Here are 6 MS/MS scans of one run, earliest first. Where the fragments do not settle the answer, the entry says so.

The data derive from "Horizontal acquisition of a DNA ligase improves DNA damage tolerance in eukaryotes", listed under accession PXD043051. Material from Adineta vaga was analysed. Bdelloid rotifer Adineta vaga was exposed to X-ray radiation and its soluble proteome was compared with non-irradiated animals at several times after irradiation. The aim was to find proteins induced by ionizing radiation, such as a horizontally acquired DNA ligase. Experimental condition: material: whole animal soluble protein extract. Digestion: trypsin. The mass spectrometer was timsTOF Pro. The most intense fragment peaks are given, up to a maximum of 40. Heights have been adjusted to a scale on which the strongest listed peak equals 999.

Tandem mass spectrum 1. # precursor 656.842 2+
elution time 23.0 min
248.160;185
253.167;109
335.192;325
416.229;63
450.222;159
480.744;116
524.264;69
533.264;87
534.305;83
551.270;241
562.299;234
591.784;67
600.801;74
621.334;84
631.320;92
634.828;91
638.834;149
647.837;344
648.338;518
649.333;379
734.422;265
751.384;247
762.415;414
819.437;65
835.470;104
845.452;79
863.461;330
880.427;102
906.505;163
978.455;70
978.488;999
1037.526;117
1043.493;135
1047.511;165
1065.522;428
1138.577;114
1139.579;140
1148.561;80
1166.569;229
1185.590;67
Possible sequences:
1. IRYESLTDSTK (confident, 99%)
Fragment assignments:
978.49	b8+
648.34	prec-H2O++ isotope
1065.52	b9+
762.42	b6+
649.33	b5+
647.84	prec-H2O++
863.46	b7+
335.19	y3+
734.42	a6+
751.38	y7+
551.27	y5+
562.30	b4+
1166.57	b10+
248.16	y2+
1047.51	b9-H2O+
450.22	y4+
1139.58	a10+ isotope
1043.49	y9+
1037.53	a9+
480.74	b8-H2O++
1138.58	a10+
253.17	b2-NH3+
835.47	a7+
880.43	y8+
631.32	b5-H2O+
533.26	b9++
621.33	a5+
534.31	a4+
1148.56	b10-H2O+
845.45	b7-H2O+
524.26	b9-H2O++
591.78	y10-NH3++
416.23	b3-NH3+

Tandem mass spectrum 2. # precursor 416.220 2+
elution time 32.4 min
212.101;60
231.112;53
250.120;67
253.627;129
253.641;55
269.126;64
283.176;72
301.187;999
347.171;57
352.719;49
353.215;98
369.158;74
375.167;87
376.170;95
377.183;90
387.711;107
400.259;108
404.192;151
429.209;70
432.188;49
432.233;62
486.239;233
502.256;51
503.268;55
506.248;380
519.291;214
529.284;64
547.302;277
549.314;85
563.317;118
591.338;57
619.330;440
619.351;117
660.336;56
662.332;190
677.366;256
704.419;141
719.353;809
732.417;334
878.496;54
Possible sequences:
1. GPNYVPGK (probable, 90%)
Fragment assignments:
301.19	y3+
677.37	y6+
404.19	a4+
563.32	y5+
400.26	y4+
387.71	y7++
377.18	NYV internal
375.17	PNY internal
283.18	y3-H2O+
269.13	b3+
660.34	y6-NH3+
432.19	b4+

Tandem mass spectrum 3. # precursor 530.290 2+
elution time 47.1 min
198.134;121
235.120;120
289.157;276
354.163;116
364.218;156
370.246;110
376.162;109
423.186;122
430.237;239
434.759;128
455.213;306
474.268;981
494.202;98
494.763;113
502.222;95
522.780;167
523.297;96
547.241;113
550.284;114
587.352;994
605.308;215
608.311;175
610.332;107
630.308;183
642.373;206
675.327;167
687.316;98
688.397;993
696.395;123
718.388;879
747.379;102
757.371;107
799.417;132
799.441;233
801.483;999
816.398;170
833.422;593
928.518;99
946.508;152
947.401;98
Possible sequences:
1. EELTLEGIR (probable, 90%)
Fragment assignments:
801.48	y7+
587.35	y5+
688.40	y6+
474.27	y4+
455.21	b4-H2O+
354.16	b3-H2O+

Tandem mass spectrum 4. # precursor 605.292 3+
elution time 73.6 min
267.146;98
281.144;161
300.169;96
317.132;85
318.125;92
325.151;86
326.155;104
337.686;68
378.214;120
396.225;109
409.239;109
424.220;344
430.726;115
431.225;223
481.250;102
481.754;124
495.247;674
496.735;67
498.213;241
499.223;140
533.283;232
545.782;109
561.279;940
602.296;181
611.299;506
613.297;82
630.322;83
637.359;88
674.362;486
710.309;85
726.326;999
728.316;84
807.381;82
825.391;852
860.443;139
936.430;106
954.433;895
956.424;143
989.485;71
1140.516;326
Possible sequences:
1. RM[+15.9949]KELADGLAASYGC[+57.0215]R (unlikely, 25%)
Fragment assignments:
561.28	b4+
954.43	y9+
674.36	b5+
1140.52	y11+
533.28	a4+
281.14	b4++
936.43	y9-H2O+
318.13	y2-NH3+
630.32	b12++
337.69	b5++

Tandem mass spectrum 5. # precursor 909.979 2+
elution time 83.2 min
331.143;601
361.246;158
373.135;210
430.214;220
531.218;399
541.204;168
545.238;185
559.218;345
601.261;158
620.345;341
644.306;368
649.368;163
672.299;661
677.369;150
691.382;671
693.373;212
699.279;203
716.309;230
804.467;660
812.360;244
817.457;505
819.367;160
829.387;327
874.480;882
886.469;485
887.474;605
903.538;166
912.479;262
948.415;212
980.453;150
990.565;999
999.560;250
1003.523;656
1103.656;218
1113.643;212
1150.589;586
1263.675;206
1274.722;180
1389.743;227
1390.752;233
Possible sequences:
1. GC[+57.0215]IVDANLSVIAC[+57.0215]VVTK (possible, 50%)
Fragment assignments:
331.14	b3+
1390.75	y13+ isotope
1389.74	y13+
430.21	b4+
545.24	b5+
1274.72	y12+
677.37	y6+

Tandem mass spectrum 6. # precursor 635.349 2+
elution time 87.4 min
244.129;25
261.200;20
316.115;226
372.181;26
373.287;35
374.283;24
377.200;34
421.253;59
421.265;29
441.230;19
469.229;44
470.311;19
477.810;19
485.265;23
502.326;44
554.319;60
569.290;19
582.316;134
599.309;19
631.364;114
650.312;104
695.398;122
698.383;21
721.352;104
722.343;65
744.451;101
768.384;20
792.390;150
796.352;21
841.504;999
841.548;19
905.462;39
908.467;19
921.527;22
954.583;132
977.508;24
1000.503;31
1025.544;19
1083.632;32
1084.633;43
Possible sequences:
1. EAEVPIEELLK (likely, 80%)
Fragment assignments:
841.50	y7+
582.32	PIEEL internal
695.40	PIEELL internal
631.36	y5+
744.45	y6+
421.25	y7++
469.23	PIEE internal
502.33	y4+
373.29	y3+
768.38	b7+
Probably co-isolated: VNQIGSVTEAIAAC[+57.0215]IMAR (3+, m/z 635.33): y5+ 650.31, b7+ 698.38, y6+ 721.35, y7+ 792.39